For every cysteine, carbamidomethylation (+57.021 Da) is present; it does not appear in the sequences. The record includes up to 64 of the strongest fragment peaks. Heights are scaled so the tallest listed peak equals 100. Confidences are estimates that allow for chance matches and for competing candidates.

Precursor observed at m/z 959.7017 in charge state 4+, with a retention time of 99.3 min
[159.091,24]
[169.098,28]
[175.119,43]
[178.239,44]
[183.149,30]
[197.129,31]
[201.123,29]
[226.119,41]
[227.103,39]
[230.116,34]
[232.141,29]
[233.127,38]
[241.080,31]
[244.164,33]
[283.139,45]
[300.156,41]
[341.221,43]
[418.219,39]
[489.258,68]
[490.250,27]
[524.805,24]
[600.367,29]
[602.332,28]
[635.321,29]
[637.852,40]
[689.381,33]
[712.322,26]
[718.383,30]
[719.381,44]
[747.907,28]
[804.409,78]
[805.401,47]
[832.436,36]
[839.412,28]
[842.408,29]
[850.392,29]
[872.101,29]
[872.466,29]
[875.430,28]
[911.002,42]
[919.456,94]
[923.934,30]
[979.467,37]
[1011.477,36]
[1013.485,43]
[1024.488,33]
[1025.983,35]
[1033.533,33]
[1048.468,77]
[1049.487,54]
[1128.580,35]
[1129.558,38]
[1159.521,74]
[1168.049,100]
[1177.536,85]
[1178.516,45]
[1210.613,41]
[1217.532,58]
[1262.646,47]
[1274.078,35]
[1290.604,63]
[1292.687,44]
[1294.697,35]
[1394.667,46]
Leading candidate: RRPHSLSITPEAFDS[+79.9663]DEELGDILEEDDSLAWGR
ID confidence: more likely than not
Could also be: RRPHSLSIT[+79.9663]PEAFDSDEELGDILEEDDSLAWGR (less likely); RRPHSLS[+79.9663]ITPEAFDSDEELGDILEEDDSLAWGR (less likely)
The peaks do not settle the modification site.
From protein: Protein bassoon (Bsn, O88737)
Species: Mus musculus
Fragment assignments, taking the likeliest candidate: Imm-W (159.091), y(1) (175.119), y(2) (232.141), int ELG (300.156), y(3) (418.219), y(4) (489.258), b(9)^2+ (524.805), y(5) (602.332), b(11)^2+ (637.852), y(6) (689.381), y(7) (804.409), y(9) (1048.468), b(20)^2+ (1159.521), b(21)-H3PO4^2+ (1168.049), y(11) (1290.604), b(24)^2+ (1394.667)

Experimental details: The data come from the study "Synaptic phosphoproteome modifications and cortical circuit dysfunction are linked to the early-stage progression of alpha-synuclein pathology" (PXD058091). Sample: Mus musculus. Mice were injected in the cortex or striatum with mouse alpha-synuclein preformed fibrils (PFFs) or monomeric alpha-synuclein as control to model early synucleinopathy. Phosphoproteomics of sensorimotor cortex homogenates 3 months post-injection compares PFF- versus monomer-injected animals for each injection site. Recorded for this sample: strain: C57; material: sensorimotor cortex homogenate; treatment: monomeric alpha-synuclein (control); time: 3 months post-injection; extract: phosphopeptide enrichment (PolyMAC). Digestion enzyme: trypsin. Fragmentation: HCD; instrument: Orbitrap Fusion Lumos.